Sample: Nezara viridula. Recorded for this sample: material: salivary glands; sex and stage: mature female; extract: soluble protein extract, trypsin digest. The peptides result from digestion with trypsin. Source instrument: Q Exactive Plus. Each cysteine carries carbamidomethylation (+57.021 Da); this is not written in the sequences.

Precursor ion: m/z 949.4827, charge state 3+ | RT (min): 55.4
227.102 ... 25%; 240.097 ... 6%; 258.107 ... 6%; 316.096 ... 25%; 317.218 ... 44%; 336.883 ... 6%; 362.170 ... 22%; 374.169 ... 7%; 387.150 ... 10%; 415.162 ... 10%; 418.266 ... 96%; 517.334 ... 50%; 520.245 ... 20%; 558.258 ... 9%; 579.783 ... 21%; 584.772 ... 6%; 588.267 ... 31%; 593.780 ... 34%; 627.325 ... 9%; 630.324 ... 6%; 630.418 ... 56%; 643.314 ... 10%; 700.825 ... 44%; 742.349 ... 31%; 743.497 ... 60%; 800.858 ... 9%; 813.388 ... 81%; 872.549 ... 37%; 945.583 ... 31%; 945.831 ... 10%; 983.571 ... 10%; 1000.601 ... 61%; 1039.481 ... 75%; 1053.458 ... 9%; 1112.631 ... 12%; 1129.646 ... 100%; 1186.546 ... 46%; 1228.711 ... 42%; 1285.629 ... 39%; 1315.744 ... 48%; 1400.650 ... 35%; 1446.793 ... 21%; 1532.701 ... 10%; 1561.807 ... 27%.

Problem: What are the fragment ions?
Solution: 1129.65: y10+; 418.27: y4+; 813.39: b8+; 1039.48: b10+; 1000.60: y9+; 743.50: y7+; 630.42: y6+; 517.33: y5+; 1315.74: y12+; 1186.55: b11+; 700.83: b13++; 317.22: y3+; 1228.71: y11+; 1285.63: b12+; 872.55: y8+; 1400.65: b13+; 593.78: b11++; 588.27: int PEFVD; 742.35: b7+; 1561.81: y14+; 227.10: int PE; 362.17: int FVD; 1446.79: y13+; 520.25: b10++; 1112.63: y10-NH3+; 643.31: b12++; 983.57: y9-NH3+; 387.15: int EQE; 800.86: b15-H2O++; 627.33: b6+; 374.17: int PEF; 240.10: int EQ-H2O; 584.77: b11-H2O++; 258.11: int EQ

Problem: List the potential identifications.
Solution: FASIHADAPEFVDMSVEQEILVTGIK (near certain)

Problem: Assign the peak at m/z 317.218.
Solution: Identity of m/z 317.218: y3+ - the last 3 residues (GIK), charge 1+.

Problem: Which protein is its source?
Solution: ATP synthase subunit beta (NEZAVI_LOCUS8503, A0A9P0MNF0), residues 152 to 177.

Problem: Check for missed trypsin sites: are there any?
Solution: No missed sites.

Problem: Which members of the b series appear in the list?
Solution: b6, b7, b8, b10, b11, b12 and b13.